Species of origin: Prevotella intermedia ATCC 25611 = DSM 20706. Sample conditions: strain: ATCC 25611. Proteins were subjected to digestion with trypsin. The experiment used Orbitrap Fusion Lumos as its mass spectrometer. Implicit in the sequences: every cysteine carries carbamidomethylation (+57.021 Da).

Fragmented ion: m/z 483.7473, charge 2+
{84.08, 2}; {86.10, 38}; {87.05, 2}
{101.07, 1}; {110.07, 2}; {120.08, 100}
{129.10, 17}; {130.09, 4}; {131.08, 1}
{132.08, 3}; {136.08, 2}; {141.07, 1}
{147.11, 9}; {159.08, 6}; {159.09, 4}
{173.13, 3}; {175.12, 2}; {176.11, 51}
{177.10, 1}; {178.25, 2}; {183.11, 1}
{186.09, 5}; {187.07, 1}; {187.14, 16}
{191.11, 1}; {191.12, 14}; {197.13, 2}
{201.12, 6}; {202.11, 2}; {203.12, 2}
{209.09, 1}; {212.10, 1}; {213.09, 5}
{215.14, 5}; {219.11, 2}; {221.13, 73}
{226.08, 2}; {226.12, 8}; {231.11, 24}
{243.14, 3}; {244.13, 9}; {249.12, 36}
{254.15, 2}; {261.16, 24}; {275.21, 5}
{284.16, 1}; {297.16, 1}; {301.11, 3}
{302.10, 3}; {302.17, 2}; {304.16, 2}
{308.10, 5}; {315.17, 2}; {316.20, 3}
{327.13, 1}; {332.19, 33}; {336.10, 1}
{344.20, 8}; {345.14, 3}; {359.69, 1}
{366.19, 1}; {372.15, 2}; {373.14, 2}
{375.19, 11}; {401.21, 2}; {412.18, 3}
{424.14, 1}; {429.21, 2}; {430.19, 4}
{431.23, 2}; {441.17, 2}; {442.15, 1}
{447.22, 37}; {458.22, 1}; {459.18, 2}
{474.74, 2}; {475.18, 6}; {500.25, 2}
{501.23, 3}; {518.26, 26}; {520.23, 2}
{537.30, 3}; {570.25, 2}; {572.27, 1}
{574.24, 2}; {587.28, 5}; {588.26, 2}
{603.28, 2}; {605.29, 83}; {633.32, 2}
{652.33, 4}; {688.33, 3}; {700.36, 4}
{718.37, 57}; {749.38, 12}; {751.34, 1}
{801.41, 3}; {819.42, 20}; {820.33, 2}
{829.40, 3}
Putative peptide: FTISADANK
Reliability: 0.99
Chemical formula: C42H67N11O15
Calculated monoisotopic mass: 965.4818 Da
Share of listed intensity explained: 78%
Bonds covered: 8 of 8
Peak annotations:
84.08  Imm-K-NH3
86.10  Imm-L/I
87.05  Imm-N
120.08  Imm-F
129.10  y(1)-H2O
130.09  y(1)-NH3
131.08  internal SA-CO
141.07  internal SA-H2O
147.11  y(1)
159.08  internal SA
173.13  internal IS-CO
183.11  internal IS-H2O
187.07  internal AD
187.14  internal TI-CO
197.13  internal TI-H2O
201.12  internal IS
215.14  internal TI
221.13  a(2)
231.11  b(2)-H2O
243.14  y(2)-H2O
244.13  y(2)-NH3
249.12  b(2)
261.16  y(2)
284.16  internal TIS-H2O
301.11  internal DAN
302.17  internal TIS
315.17  y(3)-NH3
332.19  y(3)
344.20  b(3)-H2O
345.14  internal SADA
359.69  y(7)(2+)
372.15  internal ADAN
401.21  y(8)-H2O(2+)
429.21  y(4)-H2O
430.19  y(4)-NH3
431.23  b(4)-H2O
447.22  y(4)
474.74  p-H2O(2+)
500.25  y(5)-H2O
501.23  y(5)-NH3
518.26  y(5)
587.28  y(6)-H2O
588.26  y(6)-NH3
605.29  y(6)
688.33  b(7)-H2O
700.36  y(7)-H2O
718.37  y(7)
801.41  y(8)-H2O
819.42  y(8)